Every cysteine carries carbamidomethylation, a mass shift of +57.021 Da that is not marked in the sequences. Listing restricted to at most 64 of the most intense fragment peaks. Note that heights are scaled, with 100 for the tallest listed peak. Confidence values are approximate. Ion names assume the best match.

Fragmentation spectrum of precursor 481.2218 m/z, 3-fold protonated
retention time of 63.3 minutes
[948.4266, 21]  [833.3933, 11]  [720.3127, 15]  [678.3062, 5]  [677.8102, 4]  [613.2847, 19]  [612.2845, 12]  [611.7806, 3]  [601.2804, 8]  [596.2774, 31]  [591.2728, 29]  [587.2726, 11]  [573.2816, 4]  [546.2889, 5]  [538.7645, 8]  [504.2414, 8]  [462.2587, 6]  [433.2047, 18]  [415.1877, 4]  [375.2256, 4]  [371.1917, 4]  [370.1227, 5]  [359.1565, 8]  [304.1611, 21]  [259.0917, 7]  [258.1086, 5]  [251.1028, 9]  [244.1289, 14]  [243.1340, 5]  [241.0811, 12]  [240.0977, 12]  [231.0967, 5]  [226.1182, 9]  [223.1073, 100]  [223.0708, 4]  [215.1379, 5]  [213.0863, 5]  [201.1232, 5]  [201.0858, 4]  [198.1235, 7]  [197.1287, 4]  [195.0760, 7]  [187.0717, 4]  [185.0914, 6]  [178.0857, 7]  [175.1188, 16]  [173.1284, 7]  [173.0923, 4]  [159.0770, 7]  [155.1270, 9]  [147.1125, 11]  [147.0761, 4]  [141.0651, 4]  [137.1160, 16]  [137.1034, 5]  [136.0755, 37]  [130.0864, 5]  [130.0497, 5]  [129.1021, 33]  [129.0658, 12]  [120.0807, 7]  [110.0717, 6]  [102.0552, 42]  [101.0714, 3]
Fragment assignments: 102.0552 [imm(E)]; 136.0755 [imm(Y)]; 141.0651 [internal-SA-18]; 159.0770 [internal-SA]; 173.0923 [internal-AE-28]; 175.1188 [y1]; 201.0858 [internal-AE]; 215.1379 [internal-LE-28]; 223.1073 [a2]; 231.0967 [internal-EE-28]; 241.0811 [internal-EE-18]; 243.1340 [internal-LE]; 244.1289 [internal-N[+0.9840]K]; 251.1028 [b2]; 259.0917 [internal-EE]; 304.1611 [y2]; 359.1565 [internal-N[+0.9840]KD]; 433.2047 [y3]; 504.2414 [y4]; 538.7645 [y9^2+]; 587.2726 [y10-18^2+]; 591.2728 [y5]; 596.2774 [y10^2+]; 677.8102 [y11^2+]; 678.3062 [y11^2+ isotope]; 720.3127 [y6]; 833.3933 [y7]; 948.4266 [y8]
Peptide candidates:
1) SYN[+0.9840]KDLESAEER - 99%
PTMs: deamidation on N3; Chemical formula: C59H92N16O26; Calculated mass: 1440.6369 Da; Explained intensity: 63%; Observed mass: 1440.644 Da; Order taken from the database: none

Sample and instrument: Sample species: Homo sapiens. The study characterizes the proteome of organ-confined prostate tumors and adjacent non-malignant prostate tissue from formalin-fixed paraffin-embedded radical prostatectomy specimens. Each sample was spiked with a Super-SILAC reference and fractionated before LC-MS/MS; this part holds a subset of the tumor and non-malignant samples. Conditions of this sample: material: prostate tissue (FFPE radical prostatectomy); extract: whole cell protein extract, SAX fractionated; method: Super-SILAC spike-in reference, Q Exactive. Digestion of the proteins employed trypsin. MS/MS fragmentation: HCD.